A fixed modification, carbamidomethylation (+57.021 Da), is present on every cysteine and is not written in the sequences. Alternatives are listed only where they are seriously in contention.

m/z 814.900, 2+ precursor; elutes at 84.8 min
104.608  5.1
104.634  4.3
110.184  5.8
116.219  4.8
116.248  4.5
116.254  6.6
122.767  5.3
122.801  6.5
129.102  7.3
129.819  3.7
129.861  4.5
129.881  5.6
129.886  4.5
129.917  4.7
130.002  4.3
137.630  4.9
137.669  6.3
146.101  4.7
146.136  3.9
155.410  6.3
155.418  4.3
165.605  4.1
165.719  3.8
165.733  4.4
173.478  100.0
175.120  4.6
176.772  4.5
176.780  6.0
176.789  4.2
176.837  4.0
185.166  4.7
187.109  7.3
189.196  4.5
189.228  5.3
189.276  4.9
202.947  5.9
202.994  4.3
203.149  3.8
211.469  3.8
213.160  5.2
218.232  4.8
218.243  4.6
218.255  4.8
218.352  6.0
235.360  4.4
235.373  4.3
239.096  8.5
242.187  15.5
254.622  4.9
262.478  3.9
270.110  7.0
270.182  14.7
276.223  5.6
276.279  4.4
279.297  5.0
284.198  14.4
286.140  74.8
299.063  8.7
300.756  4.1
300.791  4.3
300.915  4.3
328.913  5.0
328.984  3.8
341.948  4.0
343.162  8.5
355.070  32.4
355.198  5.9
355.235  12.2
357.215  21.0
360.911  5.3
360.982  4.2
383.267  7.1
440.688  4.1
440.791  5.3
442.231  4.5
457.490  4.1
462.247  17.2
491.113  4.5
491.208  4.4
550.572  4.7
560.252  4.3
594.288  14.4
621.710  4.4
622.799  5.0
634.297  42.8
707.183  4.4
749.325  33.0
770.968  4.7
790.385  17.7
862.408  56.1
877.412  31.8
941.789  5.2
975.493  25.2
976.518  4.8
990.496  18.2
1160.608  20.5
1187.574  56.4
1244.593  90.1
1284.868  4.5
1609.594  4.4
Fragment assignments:
175.120 → y1 +R
462.247 → y3 +TW
634.297 → y5 +GD
749.325 → y6 +D
862.408 → y7 +L
975.493 → y8 +I
1187.574 → y10 +PD
594.288 → y10^2
1244.593 → y11 +G
622.799 → y11^2
286.140 → b3 +LGD
442.231 → b5 +VG
560.252 → y4-NH3
270.110 → int GPD
Proposed sequence: LGDVGPDILDGDTWR
Conf.: almost certain, 99%
PTMs: none
Elemental formula: C71H109N19O25
Calculated monoisotopic mass: 1627.7842 Da
Cleavages seen: 9 of 14
Protein: Rhodanese-like domain protein (DVU_1368, Q72CB5)
Residues: 171-185
Precursor neutral mass: 1627.785 Da
Likely also present: IVAAIGLLSGTGAANSGR [z=2] - b2 213.160, b3 284.198, b4 355.235, y9 790.385, y10 877.412, y11 990.496, y13 1160.608

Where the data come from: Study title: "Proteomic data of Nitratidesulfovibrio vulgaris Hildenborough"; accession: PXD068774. Material from Nitratidesulfovibrio vulgaris str. Hildenborough was analysed. Experimental condition: strain: Hildenborough DSM 644; material: whole cell pellet; treatment: no sulfamethoxazole; dose: 0 µM; medium: hydrogen, acetate, sulfate; time: day 31, late stationary phase; extract: tryptic digest of crude extract. Proteins were proteolysed with trypsin. Instrument: Orbitrap Fusion; fragmentation: HCD.